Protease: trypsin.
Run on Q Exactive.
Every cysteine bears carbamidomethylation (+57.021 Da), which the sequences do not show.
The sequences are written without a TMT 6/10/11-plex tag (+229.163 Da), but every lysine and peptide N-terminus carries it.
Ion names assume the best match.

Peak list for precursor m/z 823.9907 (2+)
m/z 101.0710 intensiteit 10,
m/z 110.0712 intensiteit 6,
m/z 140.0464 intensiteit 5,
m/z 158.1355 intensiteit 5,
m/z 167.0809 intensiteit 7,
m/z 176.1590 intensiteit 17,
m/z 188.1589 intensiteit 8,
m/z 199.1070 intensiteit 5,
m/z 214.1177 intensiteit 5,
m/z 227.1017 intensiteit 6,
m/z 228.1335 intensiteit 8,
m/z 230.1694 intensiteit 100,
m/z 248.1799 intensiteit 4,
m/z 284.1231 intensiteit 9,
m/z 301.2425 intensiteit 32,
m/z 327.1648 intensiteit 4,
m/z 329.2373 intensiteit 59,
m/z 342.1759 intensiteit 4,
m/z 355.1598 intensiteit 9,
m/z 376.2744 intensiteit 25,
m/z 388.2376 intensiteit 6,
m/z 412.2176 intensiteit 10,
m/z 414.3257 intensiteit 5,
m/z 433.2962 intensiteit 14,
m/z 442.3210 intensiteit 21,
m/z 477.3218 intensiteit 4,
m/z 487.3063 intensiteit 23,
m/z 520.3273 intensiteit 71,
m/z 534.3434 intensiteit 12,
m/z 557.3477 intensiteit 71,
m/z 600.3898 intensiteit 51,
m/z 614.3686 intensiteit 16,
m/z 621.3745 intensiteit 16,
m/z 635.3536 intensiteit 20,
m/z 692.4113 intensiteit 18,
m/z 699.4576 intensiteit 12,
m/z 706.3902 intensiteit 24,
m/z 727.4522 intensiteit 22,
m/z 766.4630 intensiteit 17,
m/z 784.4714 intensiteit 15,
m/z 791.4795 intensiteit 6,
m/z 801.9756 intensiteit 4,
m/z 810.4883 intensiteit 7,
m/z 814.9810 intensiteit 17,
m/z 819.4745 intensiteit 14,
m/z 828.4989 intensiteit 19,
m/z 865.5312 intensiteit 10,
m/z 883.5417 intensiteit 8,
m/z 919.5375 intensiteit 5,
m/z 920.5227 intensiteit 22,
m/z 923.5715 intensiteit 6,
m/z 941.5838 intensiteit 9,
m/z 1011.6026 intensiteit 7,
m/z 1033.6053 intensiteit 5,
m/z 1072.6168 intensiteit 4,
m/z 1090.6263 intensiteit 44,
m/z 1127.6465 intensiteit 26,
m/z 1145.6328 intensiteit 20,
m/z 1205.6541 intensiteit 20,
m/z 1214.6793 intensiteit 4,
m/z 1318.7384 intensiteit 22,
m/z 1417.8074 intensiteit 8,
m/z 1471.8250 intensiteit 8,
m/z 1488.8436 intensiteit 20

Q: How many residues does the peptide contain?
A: It has 12 residues.

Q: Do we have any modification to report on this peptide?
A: None to report.

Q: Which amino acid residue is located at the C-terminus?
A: Lysine, i.e. K.

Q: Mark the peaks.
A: 230.1694 tag ion; 301.2425 a_1; 329.2373 b_1; 376.2744 y_1; 414.3257 a_2; 433.2962 y_2; 442.3210 b_2; 520.3273 y_3; 557.3477 b_3; 614.3686 b_4; 635.3536 y_4; 699.4576 a_5; 706.3902 y_5; 727.4522 b_5; 810.4883 b_6-H2O; 814.9810 parent-H2O^2; 819.4745 y_6; 828.4989 b_6; 920.5227 y_7; 923.5715 b_7-H2O; 941.5838 b_7; 1033.6053 y_8; 1072.6168 y_9-H2O; 1090.6263 y_9; 1127.6465 b_9; 1205.6541 y_10; 1214.6793 b_10; 1318.7384 y_11

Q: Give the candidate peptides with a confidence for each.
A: {"VIDGLTLADSGK": "99%"}

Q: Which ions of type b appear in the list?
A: b1, b2, b3, b4, b5, b6, b7, b9 and b10.